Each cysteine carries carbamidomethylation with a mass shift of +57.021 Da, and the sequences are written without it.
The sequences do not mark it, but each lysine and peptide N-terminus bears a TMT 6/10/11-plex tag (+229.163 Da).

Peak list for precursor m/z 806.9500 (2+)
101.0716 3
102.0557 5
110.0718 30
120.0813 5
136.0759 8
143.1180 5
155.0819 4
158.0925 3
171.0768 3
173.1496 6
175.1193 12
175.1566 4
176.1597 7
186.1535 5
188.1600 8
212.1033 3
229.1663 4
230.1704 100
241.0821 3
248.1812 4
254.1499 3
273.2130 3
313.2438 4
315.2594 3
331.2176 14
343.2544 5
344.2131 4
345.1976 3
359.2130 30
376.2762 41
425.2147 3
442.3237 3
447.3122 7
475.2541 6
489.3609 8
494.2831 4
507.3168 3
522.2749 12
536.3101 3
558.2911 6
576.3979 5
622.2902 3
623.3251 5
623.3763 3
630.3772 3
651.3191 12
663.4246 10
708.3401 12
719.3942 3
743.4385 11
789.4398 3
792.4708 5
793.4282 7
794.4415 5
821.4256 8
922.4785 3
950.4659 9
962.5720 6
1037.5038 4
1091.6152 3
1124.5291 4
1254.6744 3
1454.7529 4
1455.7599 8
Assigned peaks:
376.2762  y_1
489.3609  y_2
576.3979  y_3
663.4246  y_4
792.4708  y_5
962.5720  y_7
1091.6152  y_8
1254.6744  y_9
359.2130  b_1
522.2749  b_2
651.3191  b_3
708.3401  b_4
821.4256  b_5
950.4659  b_6
1037.5038  b_7
1124.5291  b_8
331.2176  a_1
494.2831  a_2
623.3251  a_3
793.4282  a_5
922.4785  a_6
102.0557  immonium E
136.0759  immonium Y
230.1704  tag ion
Sequence: EYEGLESSLK [99%]
PTMs: only the fixed ones
Matched intensity: 60%
Backbone bonds with an ion: 9 of 9
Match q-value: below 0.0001
Observed mass: 1611.885 Da
Order not shown by the fragments: none

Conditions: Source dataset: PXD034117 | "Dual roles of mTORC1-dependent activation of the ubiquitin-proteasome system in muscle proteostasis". The sample under study is from Mus musculus. Sample details: material: skeletal muscle. Proteins were proteolysed with trypsin. The experiment used Q Exactive HF as its mass spectrometer.